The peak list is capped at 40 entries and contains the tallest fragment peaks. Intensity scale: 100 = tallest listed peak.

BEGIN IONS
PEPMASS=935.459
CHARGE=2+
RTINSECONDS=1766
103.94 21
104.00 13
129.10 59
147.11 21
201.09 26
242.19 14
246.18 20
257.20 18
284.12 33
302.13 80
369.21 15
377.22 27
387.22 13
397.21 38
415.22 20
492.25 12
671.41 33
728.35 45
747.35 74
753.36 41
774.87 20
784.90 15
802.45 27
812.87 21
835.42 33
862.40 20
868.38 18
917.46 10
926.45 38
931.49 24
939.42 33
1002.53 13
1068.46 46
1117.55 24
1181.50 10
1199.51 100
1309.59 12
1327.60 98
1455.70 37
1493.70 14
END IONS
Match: AETIKKMEADFNDMVK (high, 99%)
Explained intensity: 94%
Cleavages seen: 13 of 15
Organism: Akkermansia muciniphila
Order taken from the database: A1-E2, F11-N12
Peak identities: 147.11 y1, 246.18 y2, 377.22 y3, 492.25 y4, 753.36 y6, 868.38 y7, 939.42 y8, 1068.46 y9, 1199.51 y10, 1327.60 y11, 1455.70 y12, 728.35 y12(2+), 784.90 y13(2+), 835.42 y14(2+), 201.09 b2, 302.13 b3, 415.22 b4, 671.41 b6, 802.45 b7, 931.49 b8, 1002.53 b9, 1117.55 b10, 1493.70 b13, 747.35 b13(2+), 812.87 b14(2+), 862.40 b15(2+), 129.10 y1-18, 1181.50 y10-18, 1309.59 y11-18, 284.12 b3-18, 397.21 b4-18, 387.22 a4, 926.45 precursor-18(2+), 242.19 int(IK), 257.20 int(KK)

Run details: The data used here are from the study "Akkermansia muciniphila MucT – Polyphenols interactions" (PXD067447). Species of origin: Akkermansia muciniphila ATCC BAA-835. The sample: strain: MucT (ATCC BAA-835); material: cells; medium: basal medium; treatment: vehicle control; time: 12 h. Peptides were generated by digestion with trypsin. Tandem mass spectra were obtained on Orbitrap Exploris 480 by means of HCD fragmentation.